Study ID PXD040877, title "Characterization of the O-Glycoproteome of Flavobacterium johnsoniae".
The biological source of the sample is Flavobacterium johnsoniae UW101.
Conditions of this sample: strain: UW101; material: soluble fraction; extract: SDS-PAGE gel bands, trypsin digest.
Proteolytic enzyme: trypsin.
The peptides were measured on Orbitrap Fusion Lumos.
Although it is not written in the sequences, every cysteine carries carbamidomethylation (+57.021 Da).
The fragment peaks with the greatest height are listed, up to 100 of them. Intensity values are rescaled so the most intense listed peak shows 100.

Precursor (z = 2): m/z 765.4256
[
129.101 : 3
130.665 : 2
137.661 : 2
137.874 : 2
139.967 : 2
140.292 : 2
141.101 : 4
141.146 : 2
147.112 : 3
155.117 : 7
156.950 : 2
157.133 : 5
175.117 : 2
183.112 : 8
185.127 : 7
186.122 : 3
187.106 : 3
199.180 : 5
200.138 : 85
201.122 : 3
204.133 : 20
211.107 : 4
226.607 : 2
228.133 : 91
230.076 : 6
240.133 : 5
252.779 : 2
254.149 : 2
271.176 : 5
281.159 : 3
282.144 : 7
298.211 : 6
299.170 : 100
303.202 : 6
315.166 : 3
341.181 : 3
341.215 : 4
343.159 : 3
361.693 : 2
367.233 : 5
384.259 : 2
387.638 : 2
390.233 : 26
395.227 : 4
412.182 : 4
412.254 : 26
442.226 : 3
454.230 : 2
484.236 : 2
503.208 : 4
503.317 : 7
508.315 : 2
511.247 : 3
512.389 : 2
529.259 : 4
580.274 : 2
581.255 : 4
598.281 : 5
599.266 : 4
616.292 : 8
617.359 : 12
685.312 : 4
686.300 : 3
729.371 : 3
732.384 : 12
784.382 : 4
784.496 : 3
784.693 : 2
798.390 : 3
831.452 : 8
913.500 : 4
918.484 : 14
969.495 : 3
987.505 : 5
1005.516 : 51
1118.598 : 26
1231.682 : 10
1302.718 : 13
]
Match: NIALISSVDNLSVGK (0.99)
Mass error: -6.2 ppm
Cleavages seen: 13 of 14
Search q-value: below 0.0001
Source protein: Transcriptional regulator, LacI family (Fjoh_1615, A5FJH4)
Residues: 186-200
Protein's organism: Flavobacterium johnsoniae
Neutral mass: 1528.837 Da
What each peak is: 129.101 -> y1-H2O | 147.112 -> y1 | 157.133 -> IA-CO internal | 183.112 -> IS-H2O internal | 185.127 -> IA internal | 186.122 -> y2-H2O | 187.106 -> y2-NH3 | 200.138 -> a2 | 201.122 -> IS internal | 204.133 -> y2 | 211.107 -> b2-NH3 | 228.133 -> b2 | 230.076 -> DN internal | 271.176 -> a3 | 281.159 -> b3-H2O | 282.144 -> b3-NH3 | 298.211 -> IAL internal | 299.170 -> b3 | 303.202 -> y3 | 315.166 -> NLS internal | 343.159 -> DNL internal | 384.259 -> a4 | 390.233 -> y4 | 395.227 -> b4-NH3 | 412.254 -> b4 | 442.226 -> VDNL internal | 503.317 -> y5 | 508.315 -> b5-NH3 | 617.359 -> y6 | 732.384 -> y7 | 831.452 -> y8 | 913.500 -> b9 | 918.484 -> y9 | 987.505 -> y10-H2O | 1005.516 -> y10 | 1118.598 -> y11 | 1231.682 -> y12 | 1302.718 -> y13